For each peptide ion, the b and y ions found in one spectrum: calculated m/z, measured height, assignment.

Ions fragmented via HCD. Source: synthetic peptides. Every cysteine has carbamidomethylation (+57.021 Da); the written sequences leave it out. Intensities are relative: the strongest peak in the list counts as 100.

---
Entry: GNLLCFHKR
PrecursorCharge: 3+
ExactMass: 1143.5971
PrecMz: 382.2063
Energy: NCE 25
mz_values: [172.072,175.119,220.640,285.156,294.174,303.214,374.190,430.732,440.273,487.274,587.341,747.372,860.456]
intensity_values: [25,19,4,4,6,7,100,65,12,37,16,18,4]
label: ["b2+","y1+","y3++","b3+","y4++","y2+","y5++","y6++","y3+","y7++","y4+","y5+","y6+"]

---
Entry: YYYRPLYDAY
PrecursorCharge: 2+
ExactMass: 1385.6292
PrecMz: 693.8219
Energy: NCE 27
mz_values: [182.081,253.118,327.134,368.145,428.721,490.197,510.253,531.209,567.766,603.285,646.298,741.345,743.351,856.435,897.446,1019.499,1060.510,1134.526,1205.563,1223.573]
intensity_values: [63,29,19,3,1,2,2,3,16,17,24,7,3,26,11,30,56,100,53,13]
label: ["y1+","y2+","b2+","y3+","b6++","b3+","b7++","y4+","b8++","b9++","b4+","y6+","b5+","b6+","y7+","b7+","y8+","b8+","b9+","y9+"]

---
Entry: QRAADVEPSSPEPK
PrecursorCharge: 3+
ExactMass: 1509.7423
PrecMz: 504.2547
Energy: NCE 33
mz_values: [147.113,187.108,235.634,244.166,271.638,285.167,321.172,371.193,373.208,427.241,434.220,470.261,485.248,521.252,542.268,557.293,569.778,641.337,644.325,682.826,741.378,770.379,867.432,870.420,969.489,1041.496]
intensity_values: [39,2,3,29,4,1,2,30,21,3,3,100,18,26,75,11,6,45,17,2,63,30,2,3,6,9]
label: ["y1+","y3++","y4++","y2+","b5++","b2+","b6++","y7++","y3+","b4+","b8++","y4+","y9++","b10++","b5+","y5+","b11++","b6+","y6+","b13++","y7+","b7+","b8+","y8+","y9+","b10+"]

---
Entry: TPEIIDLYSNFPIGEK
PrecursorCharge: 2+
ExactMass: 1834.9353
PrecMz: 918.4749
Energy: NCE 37
mz_values: [147.113,199.108,276.155,328.150,333.177,441.234,446.261,543.314,554.318,669.345,690.382,782.429,804.425,891.457,1054.520,1167.604,1282.631,1395.715,1508.800]
intensity_values: [9,55,3,98,40,28,8,100,4,9,18,1,6,14,9,4,8,5,1]
label: ["y1+","b2+","y2+","b3+","y3+","b4+","y4+","y5+","b5+","b6+","y6+","b7+","y7+","y8+","y9+","y10+","y11+","y12+","y13+"]